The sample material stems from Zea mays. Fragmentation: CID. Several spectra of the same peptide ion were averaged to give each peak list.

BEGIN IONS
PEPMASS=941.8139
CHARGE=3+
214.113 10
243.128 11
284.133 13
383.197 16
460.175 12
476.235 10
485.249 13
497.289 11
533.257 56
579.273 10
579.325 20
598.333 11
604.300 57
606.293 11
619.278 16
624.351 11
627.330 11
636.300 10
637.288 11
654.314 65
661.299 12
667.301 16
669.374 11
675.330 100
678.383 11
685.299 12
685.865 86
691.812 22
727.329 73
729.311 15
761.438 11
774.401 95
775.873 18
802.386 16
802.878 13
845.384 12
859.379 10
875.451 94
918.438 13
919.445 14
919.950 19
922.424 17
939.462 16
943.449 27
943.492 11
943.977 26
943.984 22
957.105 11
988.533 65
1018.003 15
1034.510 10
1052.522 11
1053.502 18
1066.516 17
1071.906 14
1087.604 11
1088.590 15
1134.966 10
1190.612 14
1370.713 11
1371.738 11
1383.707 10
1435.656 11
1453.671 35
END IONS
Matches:
- AGGNSGPLPSTLSNEAPWVLTVAAGSVDR (90%)
Mods: none
Monoisotopic mass: 2822.4199 Da
Explained intensity: 57%
Cleavages seen: 13 of 28
Fragment assignments: [(284.133, "int(PW)"), (383.197, "int(PWV)"), (476.235, "y_4"), (533.257, "y_5"), (604.300, "y_6"), (636.300, "b_8-H2O"), (637.288, "b_8-NH3"), (654.314, "b_8"), (675.330, "y_7"), (685.865, "y_13++"), (774.401, "y_8"), (875.451, "y_9"), (922.424, "b_11-NH3"), (939.462, "b_11"), (988.533, "y_10"), (1034.510, "b_12-H2O"), (1052.522, "b_12"), (1087.604, "y_11"), (1088.590, "y_11 isotope"), (1190.612, "y_23++"), (1370.713, "y_13"), (1371.738, "y_13 isotope"), (1435.656, "b_16-H2O"), (1453.671, "b_16")]